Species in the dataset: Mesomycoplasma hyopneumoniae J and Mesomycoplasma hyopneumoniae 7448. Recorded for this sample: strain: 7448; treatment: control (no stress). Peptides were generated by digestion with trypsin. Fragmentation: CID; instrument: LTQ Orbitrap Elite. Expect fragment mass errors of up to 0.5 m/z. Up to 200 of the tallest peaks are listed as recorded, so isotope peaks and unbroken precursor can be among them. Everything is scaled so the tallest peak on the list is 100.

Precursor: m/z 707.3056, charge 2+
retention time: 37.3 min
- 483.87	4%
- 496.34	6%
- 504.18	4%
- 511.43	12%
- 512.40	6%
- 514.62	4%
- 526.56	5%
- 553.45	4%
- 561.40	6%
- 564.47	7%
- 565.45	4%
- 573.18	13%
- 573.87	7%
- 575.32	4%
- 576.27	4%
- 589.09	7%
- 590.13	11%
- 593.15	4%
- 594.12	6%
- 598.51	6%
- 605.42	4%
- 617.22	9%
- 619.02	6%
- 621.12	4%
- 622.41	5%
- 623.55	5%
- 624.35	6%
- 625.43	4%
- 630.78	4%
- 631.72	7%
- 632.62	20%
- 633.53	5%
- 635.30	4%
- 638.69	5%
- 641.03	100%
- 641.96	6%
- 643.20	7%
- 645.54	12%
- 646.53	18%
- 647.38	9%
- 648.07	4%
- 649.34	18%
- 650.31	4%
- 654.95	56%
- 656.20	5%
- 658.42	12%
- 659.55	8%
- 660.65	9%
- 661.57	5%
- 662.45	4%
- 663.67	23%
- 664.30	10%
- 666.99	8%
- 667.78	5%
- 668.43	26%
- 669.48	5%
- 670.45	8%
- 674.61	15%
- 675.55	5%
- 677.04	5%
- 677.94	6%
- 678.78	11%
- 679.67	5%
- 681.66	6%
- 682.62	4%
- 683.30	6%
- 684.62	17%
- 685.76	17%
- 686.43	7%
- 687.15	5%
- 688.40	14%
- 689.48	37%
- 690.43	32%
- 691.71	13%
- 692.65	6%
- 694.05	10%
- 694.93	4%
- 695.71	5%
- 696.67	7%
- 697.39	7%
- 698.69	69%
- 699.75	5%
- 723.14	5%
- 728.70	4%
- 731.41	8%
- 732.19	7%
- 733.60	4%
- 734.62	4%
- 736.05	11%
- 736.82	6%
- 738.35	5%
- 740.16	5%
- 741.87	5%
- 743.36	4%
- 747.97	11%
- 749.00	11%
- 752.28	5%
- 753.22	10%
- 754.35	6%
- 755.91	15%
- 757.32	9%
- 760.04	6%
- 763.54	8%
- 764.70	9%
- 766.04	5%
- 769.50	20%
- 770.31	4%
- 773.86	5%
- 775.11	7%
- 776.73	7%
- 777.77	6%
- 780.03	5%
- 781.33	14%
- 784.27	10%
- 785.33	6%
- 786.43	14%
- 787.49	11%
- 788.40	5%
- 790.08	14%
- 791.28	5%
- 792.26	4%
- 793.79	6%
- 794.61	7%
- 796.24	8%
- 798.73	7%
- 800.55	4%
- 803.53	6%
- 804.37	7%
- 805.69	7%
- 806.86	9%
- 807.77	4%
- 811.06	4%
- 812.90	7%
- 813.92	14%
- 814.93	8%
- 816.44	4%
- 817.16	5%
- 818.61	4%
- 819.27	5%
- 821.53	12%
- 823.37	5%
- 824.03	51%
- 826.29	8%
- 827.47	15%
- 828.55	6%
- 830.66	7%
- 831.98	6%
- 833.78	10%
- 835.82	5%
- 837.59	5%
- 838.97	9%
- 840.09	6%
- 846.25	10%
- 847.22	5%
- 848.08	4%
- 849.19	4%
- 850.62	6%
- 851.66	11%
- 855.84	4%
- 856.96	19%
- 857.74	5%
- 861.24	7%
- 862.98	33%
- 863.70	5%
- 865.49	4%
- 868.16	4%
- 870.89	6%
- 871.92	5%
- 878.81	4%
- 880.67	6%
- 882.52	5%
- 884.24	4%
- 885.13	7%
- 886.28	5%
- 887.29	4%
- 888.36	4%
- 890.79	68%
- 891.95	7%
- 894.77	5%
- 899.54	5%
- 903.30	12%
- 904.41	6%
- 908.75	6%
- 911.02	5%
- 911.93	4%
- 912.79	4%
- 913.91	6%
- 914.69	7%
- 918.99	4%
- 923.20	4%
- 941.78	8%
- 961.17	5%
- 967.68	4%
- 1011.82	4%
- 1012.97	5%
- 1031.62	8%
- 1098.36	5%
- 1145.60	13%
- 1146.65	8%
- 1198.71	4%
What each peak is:
y(4) 511.43
y(5) +F 658.42
y(6) +Y 821.53
b(7) 903.30
b(9) +KN 1145.60
b(10)++ +Y 654.95
precursor-H2O++ 698.69
b(7) isotope 904.41
b(9) isotope 1146.65
Putative IDs:
  AFMDQYFKNYS	highly likely
Modified residues: none; Error: -7.4 ppm; Explained intensity: 11%; Bond coverage: 5 of 10; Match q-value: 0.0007; Source protein: Putative p76 membrane protein (MHJ_0494, Q4A9J1); Protein's organism: Mesomycoplasma hyopneumoniae; Residues whose order the peaks leave open: A1-Q5, K8-N9